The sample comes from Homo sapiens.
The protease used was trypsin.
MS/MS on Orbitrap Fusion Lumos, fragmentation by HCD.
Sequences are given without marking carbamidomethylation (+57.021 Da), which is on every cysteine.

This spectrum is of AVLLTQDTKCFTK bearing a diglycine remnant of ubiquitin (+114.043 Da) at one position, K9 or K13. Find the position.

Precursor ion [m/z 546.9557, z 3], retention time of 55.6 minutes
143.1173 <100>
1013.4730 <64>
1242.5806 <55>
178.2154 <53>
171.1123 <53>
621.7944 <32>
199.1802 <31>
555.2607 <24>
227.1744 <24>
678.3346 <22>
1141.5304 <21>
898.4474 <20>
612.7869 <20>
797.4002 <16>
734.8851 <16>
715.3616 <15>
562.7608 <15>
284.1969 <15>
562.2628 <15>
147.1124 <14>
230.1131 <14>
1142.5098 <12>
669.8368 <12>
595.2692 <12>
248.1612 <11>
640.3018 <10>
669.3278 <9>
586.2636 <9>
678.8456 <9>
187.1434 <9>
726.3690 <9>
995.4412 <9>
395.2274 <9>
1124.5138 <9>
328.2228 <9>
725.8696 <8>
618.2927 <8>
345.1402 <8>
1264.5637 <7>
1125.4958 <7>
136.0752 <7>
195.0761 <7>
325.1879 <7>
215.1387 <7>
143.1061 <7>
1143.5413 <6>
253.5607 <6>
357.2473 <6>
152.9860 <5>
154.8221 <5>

The site that agrees with y1 at 147.1124, y2 at 248.1612 and y4 at 555.2607 is K9 and not K13. K9 is the site: AVLLTQDTK(gg)CFTK.

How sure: 99%
Labelled peaks:
  143.12 a2
  147.11 y1
  171.11 b2
  187.14 LT-CO internal
  199.18 LL-CO internal
  215.14 LT internal
  227.17 LL internal
  230.11 TQ internal
  248.16 y2
  284.20 b3
  328.22 LLT internal
  345.14 TQD internal
  395.23 y3
  555.26 y4
  562.26 y8-H2O²⁺
  562.76 y8-NH3²⁺
  612.79 y9-H2O²⁺
  621.79 y9²⁺
  669.33 y10-H2O²⁺
  678.33 y10²⁺
  725.87 y11-H2O²⁺
  726.37 y11-NH3²⁺
  734.89 y11²⁺
  797.40 y5
  898.45 y6
  1013.47 y7
  1124.51 y8-NH3
  1141.53 y8
  1242.58 y9